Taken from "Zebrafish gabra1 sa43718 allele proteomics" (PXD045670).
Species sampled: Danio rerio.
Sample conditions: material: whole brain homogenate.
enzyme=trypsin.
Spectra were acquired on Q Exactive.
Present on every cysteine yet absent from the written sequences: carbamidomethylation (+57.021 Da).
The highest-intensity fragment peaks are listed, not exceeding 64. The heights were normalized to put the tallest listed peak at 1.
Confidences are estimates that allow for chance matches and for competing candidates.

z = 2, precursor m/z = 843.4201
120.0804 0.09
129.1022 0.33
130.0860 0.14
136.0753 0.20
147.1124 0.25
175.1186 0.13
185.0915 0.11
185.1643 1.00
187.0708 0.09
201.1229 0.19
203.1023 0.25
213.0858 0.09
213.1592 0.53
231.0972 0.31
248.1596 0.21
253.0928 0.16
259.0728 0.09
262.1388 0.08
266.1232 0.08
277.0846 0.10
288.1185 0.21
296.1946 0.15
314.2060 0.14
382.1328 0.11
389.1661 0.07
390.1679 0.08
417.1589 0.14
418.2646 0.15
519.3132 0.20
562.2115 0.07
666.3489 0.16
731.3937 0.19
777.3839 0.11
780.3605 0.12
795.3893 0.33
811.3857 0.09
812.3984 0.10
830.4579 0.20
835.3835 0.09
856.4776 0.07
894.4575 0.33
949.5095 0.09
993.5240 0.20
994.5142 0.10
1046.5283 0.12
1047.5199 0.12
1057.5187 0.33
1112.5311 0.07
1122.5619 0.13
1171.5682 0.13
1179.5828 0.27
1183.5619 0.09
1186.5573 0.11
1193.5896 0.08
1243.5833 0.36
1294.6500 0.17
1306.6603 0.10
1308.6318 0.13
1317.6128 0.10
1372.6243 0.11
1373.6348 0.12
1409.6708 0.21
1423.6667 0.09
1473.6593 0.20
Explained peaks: y1 (147.1124) | y2 (248.1596) | y4 (418.2646) | y5 (519.3132) | y6 (666.3489) | y7 (795.3893) | y8 (894.4575) | y9 (1057.5187) | y10 (1186.5573) | y11 (1243.5833) | y12 (1372.6243) | b2 (213.1592) | b3 (314.2060) | y1-18 (129.1022) | y1-17 (130.0860) | y7-64 (731.3937) | y7-18 (777.3839) | y8-64 (830.4579) | y9-64 (993.5240) | y10-64 (1122.5619) | y11-64 (1179.5828) | y12-64 (1308.6318) | y13-64 (1409.6708) | b3-18 (296.1946) | a2 (185.1643) | int EG (187.0708) | int VT (201.1229) | int TE-28 (203.1023) | int TE-18 (213.0858) | int TE (231.0972) | int EM(ox)-18 (259.0728) | int EM(ox) (277.0846) | int TEG (288.1185) | int TEGE (417.1589) | imm. Y (136.0753) | y12 iso1 (1373.6348)
Proposed peptides: {"IVTEGEYVEM(ox)TGITK": "firm"}
Modified residues: oxidation on M10
Molecular formula: C73H120N16O27S
Mass error: +1.6 ppm
Cleavages seen: 12 of 14
Protein match: Opioid-binding protein/cell adhesion molecule precursor (opcml, Q642G9)
Precursor neutral mass: 1684.826 Da
Order not shown by the fragments: I1-V2, G12-I13